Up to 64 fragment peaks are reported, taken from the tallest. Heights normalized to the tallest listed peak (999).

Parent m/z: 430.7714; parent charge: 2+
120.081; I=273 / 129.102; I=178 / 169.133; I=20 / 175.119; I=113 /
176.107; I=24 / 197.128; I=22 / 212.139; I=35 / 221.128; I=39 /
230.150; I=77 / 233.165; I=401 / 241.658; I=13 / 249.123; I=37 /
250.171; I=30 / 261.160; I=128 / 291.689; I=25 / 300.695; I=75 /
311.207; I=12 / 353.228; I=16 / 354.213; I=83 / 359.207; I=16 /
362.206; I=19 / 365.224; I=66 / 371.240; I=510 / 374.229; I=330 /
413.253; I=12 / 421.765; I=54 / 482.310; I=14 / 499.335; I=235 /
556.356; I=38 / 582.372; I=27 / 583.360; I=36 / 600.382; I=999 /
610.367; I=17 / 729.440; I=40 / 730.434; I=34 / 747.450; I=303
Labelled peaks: 175.12: y1 | 371.24: y3 | 499.34: y4 | 250.17: y4^2 | 600.38: y5 | 300.70: y5^2 | 747.45: y6 | 374.23: y6^2 | 261.16: b2 | 362.21: b3 | 353.23: y3-H2O | 354.21: y3-NH3 | 482.31: y4-NH3 | 241.66: y4-NH3^2 | 582.37: y5-H2O | 583.36: y5-NH3 | 291.69: y5-H2O^2 | 729.44: y6-H2O | 365.22: y6-H2O^2 | 233.17: a2 | 421.77: p-H2O^2 | 169.13: int. PV-CO | 197.13: int. PV | 212.14: int. TK-H2O | 221.13: int. FT-CO | 230.15: int. TK | 249.12: int. FT | 120.08: F immonium
Proposed sequence: IFTKPVR (99%)
Molecular formula: C41H69N11O9
Theoretical neutral mass: 859.5280 Da
Error: +0.3 ppm
Matched intensity: 92%
Backbone bonds with an ion: 5 of 6
Source protein: U5 small nuclear ribonucleoprotein TSSC4 (TSSC4, Q9Y5U2)
Position in protein: 214-220

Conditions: Organism of origin: Homo sapiens. Spectra were acquired by HCD fragmentation.